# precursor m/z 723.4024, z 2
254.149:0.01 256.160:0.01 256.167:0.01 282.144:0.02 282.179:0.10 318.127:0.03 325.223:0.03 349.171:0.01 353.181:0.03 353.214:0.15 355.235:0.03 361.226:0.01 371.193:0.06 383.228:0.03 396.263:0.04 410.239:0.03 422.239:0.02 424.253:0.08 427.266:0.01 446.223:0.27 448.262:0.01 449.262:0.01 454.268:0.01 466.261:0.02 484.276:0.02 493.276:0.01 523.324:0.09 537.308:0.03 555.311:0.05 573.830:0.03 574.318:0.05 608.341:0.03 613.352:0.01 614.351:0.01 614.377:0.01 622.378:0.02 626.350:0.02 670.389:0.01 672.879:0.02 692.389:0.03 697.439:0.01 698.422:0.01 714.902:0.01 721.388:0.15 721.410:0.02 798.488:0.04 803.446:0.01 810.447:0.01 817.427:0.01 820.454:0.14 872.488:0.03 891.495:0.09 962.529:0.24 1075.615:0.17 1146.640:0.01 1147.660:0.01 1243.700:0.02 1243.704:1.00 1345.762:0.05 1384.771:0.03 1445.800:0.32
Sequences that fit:
  TTPALAAVFKPSDK, confident, 99%
Modified residues: none | Molecular formula: C66H108N16O20 | Monoisotopic mass: 1444.7926 Da | Precursor error: -1.6 ppm | Intensity explained: 81% | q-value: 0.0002 | From protein: TonB-dependent receptor (CCNA_03023, A0A0H3CAJ6) | Protein's organism: Caulobacter vibrioides | Neutral mass: 1444.790 Da | Specificity: one end was not made by the enzyme
Fragment annotation:
254.149:0.01(n/a) 256.160:0.01(n/a) 256.167:0.01(internal ALA) 282.144:0.02(b3-H2O) 282.179:0.10(internal PAL) 318.127:0.03(n/a) 325.223:0.03(n/a) 349.171:0.01(y3) 353.181:0.03(b4-H2O) 353.214:0.15(n/a) 355.235:0.03(internal LAAV) 361.226:0.01(n/a) 371.193:0.06(b4) 383.228:0.03(internal TPAL) 396.263:0.04(n/a) 410.239:0.03(n/a) 422.239:0.02(n/a) 424.253:0.08(internal PALAA) 427.266:0.01(n/a) 446.223:0.27(y4) 448.262:0.01(n/a) 449.262:0.01(n/a) 454.268:0.01(n/a) 466.261:0.02(b5-H2O) 484.276:0.02(b5) 493.276:0.01(n/a) 523.324:0.09(internal PALAAV) 537.308:0.03(n/a) 555.311:0.05(b6) 573.830:0.03(y11++) 574.318:0.05(y5) 608.341:0.03(b7-H2O) 613.352:0.01(y12-H2O++) 614.351:0.01(n/a) 614.377:0.01(n/a) 622.378:0.02(n/a) 626.350:0.02(b7) 670.389:0.01(n/a) 672.879:0.02(y13++) 692.389:0.03(n/a) 697.439:0.01(n/a) 698.422:0.01(n/a) 714.902:0.01(n/a) 721.388:0.15(y6) 721.410:0.02(n/a) 798.488:0.04(n/a) 803.446:0.01(n/a) 810.447:0.01(n/a) 817.427:0.01(n/a) 820.454:0.14(y7) 872.488:0.03(b9) 891.495:0.09(y8) 962.529:0.24(y9) 1075.615:0.17(y10) 1146.640:0.01(y11) 1147.660:0.01(n/a) 1243.700:0.02(n/a) 1243.704:1.00(y12) 1345.762:0.05(n/a) 1384.771:0.03(n/a) 1445.800:0.32(prec)

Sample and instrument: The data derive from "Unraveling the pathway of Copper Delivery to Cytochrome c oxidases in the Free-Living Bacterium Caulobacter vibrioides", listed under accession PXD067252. The specimen is from Caulobacter vibrioides NA1000. Recorded for this sample: strain: NA1000; material: whole cells. Proteolytic enzyme: trypsin. Mass spectrometer: timsTOF Pro.